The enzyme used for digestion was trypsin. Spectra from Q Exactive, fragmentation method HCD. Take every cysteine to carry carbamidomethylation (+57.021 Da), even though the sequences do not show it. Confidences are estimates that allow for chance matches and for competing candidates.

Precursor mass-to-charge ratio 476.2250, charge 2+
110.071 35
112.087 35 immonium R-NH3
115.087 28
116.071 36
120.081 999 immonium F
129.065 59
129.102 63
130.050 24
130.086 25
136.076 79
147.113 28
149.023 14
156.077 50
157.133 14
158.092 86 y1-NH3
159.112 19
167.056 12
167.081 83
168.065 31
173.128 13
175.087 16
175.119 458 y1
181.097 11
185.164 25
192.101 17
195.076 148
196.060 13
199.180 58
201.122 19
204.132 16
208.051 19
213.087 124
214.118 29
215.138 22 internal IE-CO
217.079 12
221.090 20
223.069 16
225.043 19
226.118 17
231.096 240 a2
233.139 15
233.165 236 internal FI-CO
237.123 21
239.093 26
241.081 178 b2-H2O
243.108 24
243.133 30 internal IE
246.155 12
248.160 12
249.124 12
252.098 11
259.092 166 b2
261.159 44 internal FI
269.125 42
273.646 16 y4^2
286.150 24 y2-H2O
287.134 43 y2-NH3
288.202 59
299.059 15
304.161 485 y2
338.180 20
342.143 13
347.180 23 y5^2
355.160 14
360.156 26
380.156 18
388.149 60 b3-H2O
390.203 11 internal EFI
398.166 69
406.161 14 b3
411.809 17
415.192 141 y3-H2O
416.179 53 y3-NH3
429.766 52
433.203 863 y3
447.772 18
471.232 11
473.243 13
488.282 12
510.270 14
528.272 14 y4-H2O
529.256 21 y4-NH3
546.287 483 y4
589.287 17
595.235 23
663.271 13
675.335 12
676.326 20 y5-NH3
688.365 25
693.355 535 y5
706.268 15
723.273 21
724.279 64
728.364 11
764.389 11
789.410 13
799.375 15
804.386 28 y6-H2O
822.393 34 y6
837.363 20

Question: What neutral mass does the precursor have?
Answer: Neutral mass: 950.435 Da; formula: (m/z − 1.00728) × 2.

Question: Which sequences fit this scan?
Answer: EEFIEER
Confidence in the match: secure
Other contenders: none